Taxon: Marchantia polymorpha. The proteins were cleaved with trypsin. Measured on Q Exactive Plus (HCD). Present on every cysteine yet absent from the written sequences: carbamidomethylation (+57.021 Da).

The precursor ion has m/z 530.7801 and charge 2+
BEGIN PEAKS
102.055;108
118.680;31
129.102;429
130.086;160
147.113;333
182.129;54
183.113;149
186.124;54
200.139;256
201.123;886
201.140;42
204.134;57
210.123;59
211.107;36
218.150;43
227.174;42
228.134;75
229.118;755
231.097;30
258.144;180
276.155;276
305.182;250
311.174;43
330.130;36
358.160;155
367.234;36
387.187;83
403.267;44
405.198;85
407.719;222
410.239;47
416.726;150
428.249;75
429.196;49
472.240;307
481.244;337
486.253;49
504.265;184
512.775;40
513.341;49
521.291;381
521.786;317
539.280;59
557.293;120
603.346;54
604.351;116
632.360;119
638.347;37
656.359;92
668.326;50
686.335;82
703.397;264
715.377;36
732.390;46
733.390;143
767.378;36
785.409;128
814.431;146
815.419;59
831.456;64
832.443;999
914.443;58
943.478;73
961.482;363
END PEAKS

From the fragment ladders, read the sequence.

Charge 2+ and m/z 530.7801 put the neutral mass of the precursor at 1059.546 Da.

Stepping through the y ions from the C-terminus, beginning from water plus a proton (19.018):
y1 147.113: +128.095 = K
y2 276.155: +129.042 = E
y3 405.198: +129.043 = E
y4 504.265: +99.067 = V
y5 632.360: +128.095 = K
y6 703.397: +71.037 = A
y7 832.443: +129.046 = E
y8 961.482: +129.039 = E
Delta mass, final y ion to intact peptide (MH+): 99.07 = V

b ions read from the N-terminal end; the starting point is a proton (1.007):
b2 229.118: +228.111 = a gap that could be D + L/I, or E + V, or M + P
b3 358.160: +129.042 = E
b4 429.196: +71.036 = A
b5 557.293: +128.097 = K
b6 656.359: +99.066 = V
b7 785.409: +129.050 = E
b8 914.443: +129.034 = E
From the last b ion up to MH+ less water: 128.10 = K

VEEAKVEEK is the matched peptide, and its calculated mass is 1059.545 Da.

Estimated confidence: secure
Assignments:
* 832.443 = y7
* 201.123 = a2
* 229.118 = b2
* 129.102 = y1-H2O
* 961.482 = y8
* 481.244 = y8(2+)
* 147.113 = y1
* 472.240 = y8-H2O(2+)
* 276.155 = y2
* 703.397 = y6
* 200.139 = internal-AK
* 407.719 = y7-H2O(2+)
* 504.265 = y4
* 258.144 = y2-H2O
* 130.086 = y1-NH3
* 358.160 = b3
* 416.726 = y7(2+)
* 814.431 = y7-H2O
* 785.409 = b7
* 557.293 = b5
* 632.360 = y5
* 102.055 = E immonium
* 656.359 = b6
* 405.198 = y3
* 387.187 = y3-H2O
* 428.249 = internal-EAKV
* 943.478 = y8-H2O
* 539.280 = b5-H2O
* 815.419 = y7-NH3
* 914.443 = b8
* 486.253 = y4-H2O
* 429.196 = b4
* 638.347 = b6-H2O
* 330.130 = internal-EEA
* 211.107 = b2-H2O
Apparently also in the isolation window: QVVEAEAGKK, charge 2, m/z 529.80; its peaks: b2 228.134, y4 403.267, y6 603.346, y7 732.390, y8 831.456